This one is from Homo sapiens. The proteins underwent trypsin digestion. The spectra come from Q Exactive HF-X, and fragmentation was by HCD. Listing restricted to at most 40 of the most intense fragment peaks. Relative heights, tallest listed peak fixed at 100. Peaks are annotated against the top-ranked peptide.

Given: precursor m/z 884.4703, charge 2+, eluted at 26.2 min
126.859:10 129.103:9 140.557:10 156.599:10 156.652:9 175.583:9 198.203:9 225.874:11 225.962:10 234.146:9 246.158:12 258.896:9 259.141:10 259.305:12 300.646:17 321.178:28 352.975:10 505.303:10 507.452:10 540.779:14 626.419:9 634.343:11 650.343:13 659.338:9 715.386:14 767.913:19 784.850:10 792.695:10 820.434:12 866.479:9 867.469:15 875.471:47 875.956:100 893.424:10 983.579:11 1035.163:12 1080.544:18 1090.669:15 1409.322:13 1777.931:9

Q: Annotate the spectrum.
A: y(2) +SK at 234.15, y(3) +S at 321.18, y(5) +AL at 505.30, y(6) +E at 634.34, y(14)^2 at 820.43, b(5) at 650.34, b(7) +QD at 893.42, b(13)^2 at 767.91, y(1)-18 at 129.10, b(11)-17^2 at 659.34, b(12)-18^2 at 715.39, precursor-18^2 at 875.47, precursor-17^2 at 875.96

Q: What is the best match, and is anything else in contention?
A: QHRLDQDKIEALSSK
Confidence in the match: 99%